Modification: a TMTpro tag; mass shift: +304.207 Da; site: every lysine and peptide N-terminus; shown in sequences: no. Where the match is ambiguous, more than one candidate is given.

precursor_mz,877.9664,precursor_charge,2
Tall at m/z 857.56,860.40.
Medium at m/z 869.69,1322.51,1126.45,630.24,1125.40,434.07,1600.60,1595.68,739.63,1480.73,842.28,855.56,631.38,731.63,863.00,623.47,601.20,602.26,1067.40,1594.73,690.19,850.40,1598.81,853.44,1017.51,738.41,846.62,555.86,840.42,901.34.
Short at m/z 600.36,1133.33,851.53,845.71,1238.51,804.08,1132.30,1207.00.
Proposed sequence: EPVPQPLPSDDTR [90%]
Chemical formula: C70[13C]7H124N18[15N]2O26
Monoisotopic mass: 1753.9171 Da
Precursor error: +0.6 ppm
Order not fixed by the main ion series: P2-V3, P4-Q5, P6-L7, P8-R13
Assigned peaks:
  690.19 y(6)
  1125.40 y(10)
  434.07 b(1)
  630.24 b(3)
  855.56 b(5)
  869.69 precursor-NH3 2+

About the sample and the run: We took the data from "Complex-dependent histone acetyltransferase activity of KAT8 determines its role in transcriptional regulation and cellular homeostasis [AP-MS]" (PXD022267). Species sampled: Homo sapiens. Sample details: strain: THP-1; material: cells, anti-FLAG immunoprecipitate; treatment: anti-FLAG pull-down; mixed bait: parental, FLAG-KANSL2, FLAG-KANSL3, FLAG-KAT8. Cleaved with trypsin. Tandem mass spectra were obtained on Orbitrap Fusion Lumos by means of CID fragmentation. Low-resolution MS/MS; allow 0.5 m/z on fragment masses.